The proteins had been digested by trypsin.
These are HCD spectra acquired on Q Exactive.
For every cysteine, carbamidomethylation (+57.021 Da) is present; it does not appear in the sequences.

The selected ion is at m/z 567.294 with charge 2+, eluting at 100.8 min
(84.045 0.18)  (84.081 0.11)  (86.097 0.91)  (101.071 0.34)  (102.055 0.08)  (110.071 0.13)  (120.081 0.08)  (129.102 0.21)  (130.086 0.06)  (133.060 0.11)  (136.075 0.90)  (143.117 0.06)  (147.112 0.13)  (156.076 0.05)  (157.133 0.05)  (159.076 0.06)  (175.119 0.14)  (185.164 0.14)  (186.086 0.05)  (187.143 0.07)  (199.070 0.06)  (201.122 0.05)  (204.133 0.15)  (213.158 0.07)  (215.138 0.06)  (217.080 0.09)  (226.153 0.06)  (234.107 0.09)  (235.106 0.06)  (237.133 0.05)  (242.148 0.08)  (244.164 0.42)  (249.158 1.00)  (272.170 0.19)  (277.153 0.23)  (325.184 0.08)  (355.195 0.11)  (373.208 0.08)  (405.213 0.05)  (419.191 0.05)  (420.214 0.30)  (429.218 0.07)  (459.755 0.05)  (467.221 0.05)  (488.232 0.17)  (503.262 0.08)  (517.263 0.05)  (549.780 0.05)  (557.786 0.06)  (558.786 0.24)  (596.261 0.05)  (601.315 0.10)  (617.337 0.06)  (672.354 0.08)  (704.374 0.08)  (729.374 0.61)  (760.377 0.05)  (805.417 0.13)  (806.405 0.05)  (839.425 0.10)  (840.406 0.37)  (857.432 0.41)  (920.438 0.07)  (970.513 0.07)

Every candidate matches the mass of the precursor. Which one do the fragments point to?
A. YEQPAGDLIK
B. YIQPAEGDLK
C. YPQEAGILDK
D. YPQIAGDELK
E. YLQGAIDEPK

E fits best.

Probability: 0.99
Fragment assignments: 84.05 imm(E-H2O), 84.08 imm(K-NH3), 86.10 imm(L/I), 101.07 imm(Q), 102.06 imm(E), 129.10 y1-H2O, 130.09 y1-NH3, 136.08 imm(Y), 147.11 y1, 186.09 int QG, 226.15 y2-H2O, 242.15 int LQ, 244.16 y2, 249.16 a2, 277.15 b2, 355.20 y3-H2O, 373.21 y3, 405.21 b3, 420.21 y8-H2O²⁺, 429.22 y8²⁺, 488.23 y4, 558.79 prec-NH3²⁺, 601.32 y5, 672.35 y6, 729.37 y7, 839.43 y8-H2O, 840.41 y8-NH3, 857.43 y8, 970.51 y9